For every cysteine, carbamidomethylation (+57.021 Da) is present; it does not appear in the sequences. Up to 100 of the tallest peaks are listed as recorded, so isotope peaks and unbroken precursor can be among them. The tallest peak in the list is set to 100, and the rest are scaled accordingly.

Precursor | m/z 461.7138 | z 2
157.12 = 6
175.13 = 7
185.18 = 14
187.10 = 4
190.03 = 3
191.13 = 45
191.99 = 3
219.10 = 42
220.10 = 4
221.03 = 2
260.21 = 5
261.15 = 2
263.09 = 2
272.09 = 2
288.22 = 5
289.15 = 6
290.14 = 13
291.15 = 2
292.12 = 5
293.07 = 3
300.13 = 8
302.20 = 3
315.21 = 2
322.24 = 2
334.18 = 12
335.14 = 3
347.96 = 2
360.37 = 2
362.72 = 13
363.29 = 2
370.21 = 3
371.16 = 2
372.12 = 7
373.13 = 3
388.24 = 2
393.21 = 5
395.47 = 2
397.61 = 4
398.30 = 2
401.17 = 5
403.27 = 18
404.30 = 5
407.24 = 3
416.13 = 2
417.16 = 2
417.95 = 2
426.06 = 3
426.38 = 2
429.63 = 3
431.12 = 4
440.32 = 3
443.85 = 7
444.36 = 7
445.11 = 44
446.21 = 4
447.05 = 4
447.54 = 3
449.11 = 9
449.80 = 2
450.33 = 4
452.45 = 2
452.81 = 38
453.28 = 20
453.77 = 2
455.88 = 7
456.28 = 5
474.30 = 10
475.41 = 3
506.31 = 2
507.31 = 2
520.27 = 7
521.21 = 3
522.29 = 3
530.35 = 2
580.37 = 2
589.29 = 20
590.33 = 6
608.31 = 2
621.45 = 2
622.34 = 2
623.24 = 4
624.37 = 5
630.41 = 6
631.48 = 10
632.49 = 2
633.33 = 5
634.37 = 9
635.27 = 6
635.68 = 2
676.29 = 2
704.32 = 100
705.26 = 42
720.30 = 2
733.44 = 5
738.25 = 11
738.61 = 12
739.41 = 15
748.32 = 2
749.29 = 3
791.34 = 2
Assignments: 175.13 is y1 +R | 290.14 is y2 +D | 403.27 is y3 +L | 474.30 is y4 +A | 589.29 is y5 +D | 704.32 is y6 +D | 219.10 is b2 +AF | 334.18 is b3 +D | 449.11 is b4 +D | 520.27 is b5 +A | 633.33 is b6 +L | 748.32 is b7 +D | 157.12 is y1-H2O | 456.28 is y4-H2O | 431.12 is b4-H2O | 191.13 is a2 | 452.81 is precursor-H2O++ | 404.30 is y3 M+1 | 475.41 is y4 M+1 | 521.21 is b5 M+1 | 590.33 is y5 M+1 | 705.26 is y6 M+1
Proposed peptides: {"AFDDALDR": 0.99}
Modifications: none
Theoretical neutral mass: 921.4192 Da
Precursor mass error: -6.7 ppm
Share of listed intensity explained: 52%
Bonds covered: 6 of 7
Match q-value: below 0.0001
Neutral mass: 921.413 Da

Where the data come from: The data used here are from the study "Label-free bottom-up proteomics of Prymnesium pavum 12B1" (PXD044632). The specimen is from Prymnesium parvum. The sample: strain: 12B1; material: lyophilized cell pellet; extract: tryptic peptides (urea/SDS lysate). The enzyme used for digestion was trypsin. Instrument and fragmentation method: Orbitrap Fusion, CID. The fragment scans are low resolution (about ±0.5 m/z).